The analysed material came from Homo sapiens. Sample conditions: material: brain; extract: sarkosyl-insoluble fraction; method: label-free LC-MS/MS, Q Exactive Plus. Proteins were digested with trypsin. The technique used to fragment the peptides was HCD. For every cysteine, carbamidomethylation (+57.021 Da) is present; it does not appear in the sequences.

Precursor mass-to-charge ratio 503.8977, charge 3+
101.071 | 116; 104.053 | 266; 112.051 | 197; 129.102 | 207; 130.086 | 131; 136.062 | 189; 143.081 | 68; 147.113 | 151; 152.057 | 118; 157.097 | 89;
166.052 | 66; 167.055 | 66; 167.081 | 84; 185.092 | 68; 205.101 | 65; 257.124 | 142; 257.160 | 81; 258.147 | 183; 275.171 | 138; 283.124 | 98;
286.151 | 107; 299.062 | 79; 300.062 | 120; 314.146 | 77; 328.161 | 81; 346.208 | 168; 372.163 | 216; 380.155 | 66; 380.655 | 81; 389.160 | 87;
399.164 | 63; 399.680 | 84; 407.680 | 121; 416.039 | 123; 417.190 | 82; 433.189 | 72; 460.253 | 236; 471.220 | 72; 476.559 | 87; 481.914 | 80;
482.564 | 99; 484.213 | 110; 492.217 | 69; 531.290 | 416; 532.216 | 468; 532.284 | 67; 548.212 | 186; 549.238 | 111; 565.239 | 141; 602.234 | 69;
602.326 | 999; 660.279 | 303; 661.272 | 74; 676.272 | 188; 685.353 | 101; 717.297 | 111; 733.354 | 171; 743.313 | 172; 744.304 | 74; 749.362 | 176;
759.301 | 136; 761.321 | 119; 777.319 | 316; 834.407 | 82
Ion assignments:
147.113,y1 +K
275.171,y2 +Q
346.208,y3 +A
460.253,y4 +N
531.290,y5 +A
602.326,y6 +A
834.407,y8 +TM
286.151,b2 +RE
433.189,b3 +M[Oxidation]
548.212,b4 +D
676.272,b5 +Q
777.319,b6 +T
389.160,b6(2+)
129.102,y1-H2O
130.086,y1-NH3
257.160,y2-H2O
258.147,y2-NH3
484.213,b4-CH4SO
759.301,b6-H2O
380.155,b6-H2O(2+)
380.655,b6-NH3(2+)
482.564,precursor-CH4SO(3+)
143.081,internal AA
257.124,internal AAN
314.146,internal NAQ
328.161,internal AANA
101.071,Q immonium
104.053,M immonium
Plausible peptides: {"REM[Oxidation]DQTMAANAQK": 0.70, "REMDQTM[Oxidation]AANAQK": 0.25}
The site of the modification is ambiguous.
Species: Homo sapiens | Observed mass: 1508.671 Da